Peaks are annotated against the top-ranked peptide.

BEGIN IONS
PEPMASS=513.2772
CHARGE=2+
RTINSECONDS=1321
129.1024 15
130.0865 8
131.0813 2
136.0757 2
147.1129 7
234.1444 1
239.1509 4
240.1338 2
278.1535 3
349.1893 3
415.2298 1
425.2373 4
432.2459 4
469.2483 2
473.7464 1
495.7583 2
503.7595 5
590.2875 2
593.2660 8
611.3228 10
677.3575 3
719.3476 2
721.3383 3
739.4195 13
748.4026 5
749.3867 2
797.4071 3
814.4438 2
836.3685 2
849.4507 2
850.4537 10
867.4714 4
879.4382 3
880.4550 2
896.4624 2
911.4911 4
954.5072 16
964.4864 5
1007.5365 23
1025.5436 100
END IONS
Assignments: 147.1129 (y1), 278.1535 (y2), 349.1893 (y3), 611.3228 (y5), 739.4195 (y6), 867.4714 (y7), 954.5072 (y8), 415.2298 (b4), 677.3575 (b6), 748.4026 (b7), 879.4382 (b8), 129.1024 (y1-H2O), 130.0865 (y1-NH3), 850.4537 (y7-NH3), 469.2483 (y8-NH3++), 131.0813 (a2), 1025.5436 (precursor), 136.0757 (imm(Y))
Candidate: ASQKVYAMK 99%
Modifications: none; Calculated monoisotopic mass: 1024.5376 Da; Matched intensity: 70%; Bonds covered: 7 of 8; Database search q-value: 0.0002; Protein: Rho-associated protein kinase 2 (ROCK2, O75116); Residues: 113-121; Protein's organism: Homo sapiens; Observed mass: 1024.540 Da; Order taken from the database: V5-Y6

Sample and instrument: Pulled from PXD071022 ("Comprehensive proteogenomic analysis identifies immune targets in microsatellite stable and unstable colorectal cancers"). The sample was sourced from Homo sapiens. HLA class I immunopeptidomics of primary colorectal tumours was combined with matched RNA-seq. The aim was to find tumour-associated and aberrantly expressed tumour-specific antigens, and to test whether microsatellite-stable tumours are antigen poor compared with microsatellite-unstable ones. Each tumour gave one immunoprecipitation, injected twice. Experimental condition: material: primary tumor tissue (colon); clinical group: gastrointestinal stromal tumor; extract: HLA class I peptides (W6/32 immunoprecipitation). The spectra come from peptides that were not subjected to protease digestion. Spectrometer: Orbitrap Ascend.